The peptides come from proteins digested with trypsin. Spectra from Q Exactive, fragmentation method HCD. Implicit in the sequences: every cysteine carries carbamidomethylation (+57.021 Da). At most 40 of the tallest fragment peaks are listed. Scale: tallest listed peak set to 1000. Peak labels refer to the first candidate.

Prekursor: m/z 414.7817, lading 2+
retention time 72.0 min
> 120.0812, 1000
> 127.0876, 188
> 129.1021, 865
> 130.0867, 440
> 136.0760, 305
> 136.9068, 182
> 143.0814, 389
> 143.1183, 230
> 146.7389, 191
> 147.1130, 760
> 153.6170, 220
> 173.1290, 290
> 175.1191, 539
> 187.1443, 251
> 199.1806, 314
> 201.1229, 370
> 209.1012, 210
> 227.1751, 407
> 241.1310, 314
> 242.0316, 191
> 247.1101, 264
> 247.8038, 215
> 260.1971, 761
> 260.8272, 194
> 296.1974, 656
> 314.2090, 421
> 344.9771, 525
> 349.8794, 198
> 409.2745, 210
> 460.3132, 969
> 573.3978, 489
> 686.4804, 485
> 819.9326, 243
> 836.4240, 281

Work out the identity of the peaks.
147.1130,y1 +K
260.1971,y2 +L
460.3132,y4 +SI
573.3978,y5 +I
686.4804,y6 +L
143.0814,b2 +AA
129.1021,y1-H2O
130.0867,y1-NH3
296.1974,LIS-H2O internal
314.2090,LIS internal

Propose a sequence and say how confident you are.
{"AALISILK": 0.98}

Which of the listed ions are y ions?
y1, y2, y4, y5 and y6.

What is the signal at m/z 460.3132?
It is y4 at m/z 460.3132: the last 4 residues (SILK), charge 1+.

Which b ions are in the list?
b2.